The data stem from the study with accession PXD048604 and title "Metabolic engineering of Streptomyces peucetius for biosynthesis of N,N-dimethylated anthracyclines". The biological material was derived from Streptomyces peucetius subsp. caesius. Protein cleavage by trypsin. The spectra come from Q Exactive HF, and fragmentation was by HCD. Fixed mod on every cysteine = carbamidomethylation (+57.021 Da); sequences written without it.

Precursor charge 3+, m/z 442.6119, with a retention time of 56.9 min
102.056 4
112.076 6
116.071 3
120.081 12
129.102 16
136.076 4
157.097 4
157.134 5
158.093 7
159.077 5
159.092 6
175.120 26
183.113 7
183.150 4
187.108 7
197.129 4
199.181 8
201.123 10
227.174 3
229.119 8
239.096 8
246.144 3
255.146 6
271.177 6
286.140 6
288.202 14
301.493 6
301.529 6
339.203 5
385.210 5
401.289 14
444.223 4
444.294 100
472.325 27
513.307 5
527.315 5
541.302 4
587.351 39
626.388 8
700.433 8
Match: LKEVGVLDALLR (prob. 98%)
PTMs: none
Chemical formula: C60H108N16O17
Theoretical neutral mass: 1324.8078 Da
Precursor error: +4.5 ppm
Share of listed intensity explained: 39%
Bonds covered: 7 of 11
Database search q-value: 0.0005
Neutral mass: 1324.814 Da
Identified fragments: 587.35 y5, 472.33 y4, 175.12 y1, 401.29 y3, 288.20 y2, 700.43 y6, 626.39 b6, 158.09 y1-17, 271.18 y2-17, 286.14 internal EVG, 385.21 internal EVGV, 527.32 b5, 102.06 imm E